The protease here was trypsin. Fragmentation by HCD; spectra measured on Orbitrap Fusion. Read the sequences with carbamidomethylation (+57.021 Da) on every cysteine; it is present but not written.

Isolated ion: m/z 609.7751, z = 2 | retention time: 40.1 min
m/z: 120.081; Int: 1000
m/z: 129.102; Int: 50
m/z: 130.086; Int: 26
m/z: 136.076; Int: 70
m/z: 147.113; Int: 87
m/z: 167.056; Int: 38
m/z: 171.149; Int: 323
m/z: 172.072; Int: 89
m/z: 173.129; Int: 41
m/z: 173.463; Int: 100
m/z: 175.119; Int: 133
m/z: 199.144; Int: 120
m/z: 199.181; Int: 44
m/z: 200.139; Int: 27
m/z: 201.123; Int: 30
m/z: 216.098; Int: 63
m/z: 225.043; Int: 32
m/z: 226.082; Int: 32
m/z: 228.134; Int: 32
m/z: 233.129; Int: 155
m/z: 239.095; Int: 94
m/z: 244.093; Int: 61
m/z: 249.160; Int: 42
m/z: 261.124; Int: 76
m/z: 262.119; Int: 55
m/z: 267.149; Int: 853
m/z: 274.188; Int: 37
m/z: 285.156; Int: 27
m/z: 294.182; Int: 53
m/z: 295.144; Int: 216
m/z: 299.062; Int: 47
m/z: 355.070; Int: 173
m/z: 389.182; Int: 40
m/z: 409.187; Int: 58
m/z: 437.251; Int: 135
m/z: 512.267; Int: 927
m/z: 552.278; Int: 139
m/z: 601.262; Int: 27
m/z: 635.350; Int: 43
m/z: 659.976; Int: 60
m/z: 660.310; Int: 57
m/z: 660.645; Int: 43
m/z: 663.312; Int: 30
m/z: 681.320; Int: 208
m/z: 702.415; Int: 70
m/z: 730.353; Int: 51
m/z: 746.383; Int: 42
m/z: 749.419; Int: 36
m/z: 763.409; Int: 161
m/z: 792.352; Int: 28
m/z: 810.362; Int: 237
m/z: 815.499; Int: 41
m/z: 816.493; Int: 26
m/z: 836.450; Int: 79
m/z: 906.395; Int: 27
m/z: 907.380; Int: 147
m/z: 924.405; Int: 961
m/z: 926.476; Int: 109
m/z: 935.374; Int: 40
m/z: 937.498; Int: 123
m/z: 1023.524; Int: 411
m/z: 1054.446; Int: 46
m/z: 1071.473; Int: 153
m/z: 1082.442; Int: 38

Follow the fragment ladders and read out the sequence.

From precursor m/z 609.7751 and charge 2+, the neutral mass comes to 1217.536 Da.

We read the y series from the C-terminus, starting from water plus a proton (19.018):
y1 175.119: +156.101 = R
y2 274.188: +99.069 = V
y3 437.251: +163.063 = Y
y4 552.278: +115.027 = D
y5 681.320: +129.042 = E
y6 810.362: +129.042 = E
y7 924.405: +114.043 = N
y8 1071.473: +147.068 = F
From the last y ion to the whole peptide (MH+): 147.07 = F

In the b series, reading runs from the N-terminus and begins at a proton (1.007):
b2 295.144: +294.137 = a mass that would fit F + F
b3 409.187: +114.043 = N

With a calculated mass of 1217.535 Da, FFNEEDYVR is the matched peptide.

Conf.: confident, 99%
Ions assigned:
120.081: imm F
136.076: imm Y
175.119: y1
216.098: int(NE-28)
226.082: int(NE-18)
244.093: int(NE)
262.119: int(FN)
267.149: a2
274.188: y2
295.144: b2
409.187: b3
437.251: y3
552.278: y4
601.262: prec-17^2
663.312: y5-18
681.320: y5
792.352: y6-18
810.362: y6
906.395: y7-18
907.380: y7-17
924.405: y7
1054.446: y8-17
1071.473: y8